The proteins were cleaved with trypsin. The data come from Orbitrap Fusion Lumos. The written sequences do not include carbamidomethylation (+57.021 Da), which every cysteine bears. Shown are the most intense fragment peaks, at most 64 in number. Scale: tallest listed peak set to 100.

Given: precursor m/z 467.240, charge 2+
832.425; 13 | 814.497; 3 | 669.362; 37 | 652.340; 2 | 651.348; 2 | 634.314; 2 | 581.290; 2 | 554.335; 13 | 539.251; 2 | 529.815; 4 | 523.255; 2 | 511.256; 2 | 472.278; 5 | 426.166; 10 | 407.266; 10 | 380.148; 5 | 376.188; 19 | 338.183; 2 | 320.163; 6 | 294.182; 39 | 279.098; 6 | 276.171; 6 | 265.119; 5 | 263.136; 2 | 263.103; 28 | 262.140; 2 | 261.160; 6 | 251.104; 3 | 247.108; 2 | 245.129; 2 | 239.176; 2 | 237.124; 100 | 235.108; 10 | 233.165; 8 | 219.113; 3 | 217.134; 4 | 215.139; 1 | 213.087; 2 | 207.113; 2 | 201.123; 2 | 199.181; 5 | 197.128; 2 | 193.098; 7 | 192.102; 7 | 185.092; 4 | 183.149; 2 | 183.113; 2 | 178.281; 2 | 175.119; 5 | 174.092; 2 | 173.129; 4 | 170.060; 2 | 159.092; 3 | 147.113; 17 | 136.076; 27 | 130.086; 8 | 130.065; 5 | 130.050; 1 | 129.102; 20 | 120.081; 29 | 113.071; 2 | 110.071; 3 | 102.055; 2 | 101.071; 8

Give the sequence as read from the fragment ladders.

For the precursor at m/z 467.240 in charge state 2+, the neutral mass is 932.465 Da.

For the y series, read from the C-terminus and start from water plus a proton (19.018):
y1 147.113: +128.095 = K
y2 294.182: +147.069 = F
y3 407.266: +113.084 = L/I
y4 554.335: +147.069 = F
y5 669.362: +115.027 = D
y6 832.425: +163.063 = Y
Gap between the last y ion and the whole peptide (MH+): 101.05 = T

b ions in order from the N-terminus, measured from a proton (1.007):
b2 265.119: +264.112 = maybe T + Y; order not shown
b3 380.148: +115.029 = D

The spectrum is assigned to TYDFLFK, calculated mass 932.464 Da. The mass differences alone cannot distinguish L from I.

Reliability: 99%
Fragment ions: 120.081 Imm-F; 129.102 y1-H2O; 130.086 y1-NH3; 136.076 Imm-Y; 147.113 y1; 233.165 int. FL-CO; 235.108 int. DF-CO; 237.124 a2; 247.108 b2-H2O; 251.104 int. YD-CO; 261.160 int. FL; 263.103 int. DF; 265.119 b2; 276.171 y2-H2O; 279.098 int. YD; 294.182 y2; 376.188 int. DFL; 380.148 b3; 407.266 y3; 426.166 int. YDF; 523.255 int. DFLF; 539.251 int. YDFL; 554.335 y4; 651.348 y5-H2O; 652.340 y5-NH3; 669.362 y5; 832.425 y6